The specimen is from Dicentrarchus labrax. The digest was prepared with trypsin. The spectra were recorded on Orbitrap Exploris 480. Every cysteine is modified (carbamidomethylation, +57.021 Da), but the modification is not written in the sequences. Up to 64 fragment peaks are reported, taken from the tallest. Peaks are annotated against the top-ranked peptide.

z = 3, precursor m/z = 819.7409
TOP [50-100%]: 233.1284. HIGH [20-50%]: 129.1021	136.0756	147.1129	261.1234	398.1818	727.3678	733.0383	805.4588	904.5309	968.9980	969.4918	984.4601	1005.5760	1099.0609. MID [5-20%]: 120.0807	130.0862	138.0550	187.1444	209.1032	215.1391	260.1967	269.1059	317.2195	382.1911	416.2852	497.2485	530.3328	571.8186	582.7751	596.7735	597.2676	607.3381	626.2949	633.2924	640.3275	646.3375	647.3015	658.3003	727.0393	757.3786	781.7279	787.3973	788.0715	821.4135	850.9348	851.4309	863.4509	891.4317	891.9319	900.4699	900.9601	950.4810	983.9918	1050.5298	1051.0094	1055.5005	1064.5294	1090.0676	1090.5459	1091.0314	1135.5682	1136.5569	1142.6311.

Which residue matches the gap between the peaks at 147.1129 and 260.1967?
The separation is 113.0838, consistent with leucine or isoleucine (L/I) at residue mass 113.0841.

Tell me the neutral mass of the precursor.
2456.201 Da, where the mass equals 3 times (m/z − 1.00728).

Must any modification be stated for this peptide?
The answer is no.

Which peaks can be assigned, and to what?
a2 (233.1284), y19+++ (733.0383), b2 (261.1234), y19++ (1099.0609), imm(Y) (136.0756), y9 (1005.5760), y1-H2O (129.1021), y17++ iso1 (969.4918), y7 (805.4588), y1 (147.1129), y8 (904.5309), internal PYH (398.1818), y17++ (968.9980), y16++ (900.4699), y3 (317.2195), imm(F) (120.0807), y1-NH3 (130.0862), y19-NH3++ (1090.5459), y11++ (607.3381), y18++ (1050.5298), internal PYHV (497.2485), y20+++ (787.3973), internal AH (209.1032), y15++ iso1 (851.4309), internal PYHVE (626.2949), y2 (260.1967), y10++ (571.8186), y15++ (850.9348), y10 (1142.6311), y4 (416.2852), y5 (530.3328), b5 (658.3003)

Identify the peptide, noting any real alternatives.
#1 PYPYHVEKDDAHTVFQNVGLK, firm, 99%